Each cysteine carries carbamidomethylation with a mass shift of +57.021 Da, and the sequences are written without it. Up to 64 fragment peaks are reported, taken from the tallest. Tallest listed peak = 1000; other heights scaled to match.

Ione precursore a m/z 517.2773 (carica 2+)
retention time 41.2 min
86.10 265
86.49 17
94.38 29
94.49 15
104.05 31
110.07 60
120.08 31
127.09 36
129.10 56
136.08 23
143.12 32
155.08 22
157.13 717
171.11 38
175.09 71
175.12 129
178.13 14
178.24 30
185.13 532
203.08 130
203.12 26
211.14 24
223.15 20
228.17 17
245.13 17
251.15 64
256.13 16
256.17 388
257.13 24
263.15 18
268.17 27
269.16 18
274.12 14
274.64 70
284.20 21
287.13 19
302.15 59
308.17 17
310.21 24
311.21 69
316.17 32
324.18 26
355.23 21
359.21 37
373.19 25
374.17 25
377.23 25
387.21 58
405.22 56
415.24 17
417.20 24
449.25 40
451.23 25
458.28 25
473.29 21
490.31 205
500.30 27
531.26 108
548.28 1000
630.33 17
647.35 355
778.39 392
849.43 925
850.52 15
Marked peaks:
175.12: y1 +R
451.23: y3 +FE
548.28: y4 +P
274.64: y4²⁺
647.35: y5 +V
324.18: y5²⁺
778.39: y6 +M
849.43: y7 +A
185.13: b2 +AL
256.17: b3 +A
387.21: b4 +M
287.13: y2-NH3
531.26: y4-NH3
630.33: y5-NH3
157.13: a2
228.17: a3
359.21: a4
175.09: int. AM-CO
203.08: int. AM
245.13: int. PF
302.15: int. AMV
316.17: int. LAM
374.17: int. PFE
415.24: int. LAMV
86.10: imm(L/I)
104.05: imm(M)
120.08: imm(F)
Leading candidate: ALAMVPFER
ID confidence: confident
PTMs: none | Monoisotopic mass: 1032.5426 Da | Matched intensity: 82% | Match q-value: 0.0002 | Order not shown by the fragments: A1-L2, F7-E8

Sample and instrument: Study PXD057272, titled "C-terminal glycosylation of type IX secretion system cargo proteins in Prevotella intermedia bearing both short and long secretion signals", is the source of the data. Organism of origin: Prevotella intermedia ATCC 25611 = DSM 20706. Conditions of this sample: strain: ATCC 25611; medium: brain-heart infusion and tryptic soy broth with hemin, vitamin K and cysteine; time: 24 h growth. Proteolysis: trypsin. The spectra come from Orbitrap Fusion Lumos, and fragmentation was by HCD.